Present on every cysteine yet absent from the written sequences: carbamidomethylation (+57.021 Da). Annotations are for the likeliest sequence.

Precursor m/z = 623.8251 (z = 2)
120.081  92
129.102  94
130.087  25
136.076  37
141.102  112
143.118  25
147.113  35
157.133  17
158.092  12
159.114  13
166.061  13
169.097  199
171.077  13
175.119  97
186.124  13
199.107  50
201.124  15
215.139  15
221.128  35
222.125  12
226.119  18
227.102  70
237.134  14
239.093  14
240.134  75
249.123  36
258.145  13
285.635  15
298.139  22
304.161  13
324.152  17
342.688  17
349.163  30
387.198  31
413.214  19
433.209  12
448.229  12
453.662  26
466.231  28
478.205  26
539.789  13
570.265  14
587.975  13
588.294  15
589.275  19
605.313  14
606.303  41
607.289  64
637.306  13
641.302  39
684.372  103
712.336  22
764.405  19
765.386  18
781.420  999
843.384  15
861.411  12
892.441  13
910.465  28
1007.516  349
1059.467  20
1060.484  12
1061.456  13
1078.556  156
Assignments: 175.12 -> y1 | 387.20 -> y3 | 684.37 -> y6 | 342.69 -> y6 2+ | 781.42 -> y7 | 910.47 -> y8 | 1007.52 -> y9 | 1078.56 -> y10 | 169.10 -> b2 | 240.13 -> b3 | 466.23 -> b5 | 158.09 -> y1-NH3 | 222.13 -> b3-H2O | 141.10 -> a2 | 199.11 -> internal PQ[+0.9840]-CO | 201.12 -> internal SL | 227.10 -> internal PQ[+0.9840] | 298.14 -> internal APQ[+0.9840]
Proposed peptides:
  APAPQ[+0.9840]PPSLPDR 99%
PTMs: deamidation on Q5; Calculated mass: 1245.6354 Da; Share of listed intensity explained: 69%; Bond coverage: 7 of 11; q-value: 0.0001; Neutral mass: 1245.636 Da; Stretches of unproven order: A1-P2, P7-L9, P10-D11

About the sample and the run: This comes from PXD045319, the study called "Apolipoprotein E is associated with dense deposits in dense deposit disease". Biological source: Homo sapiens. Conditions of this sample: material: laser-microdissected glomeruli (FFPE kidney biopsy). Digested with trypsin.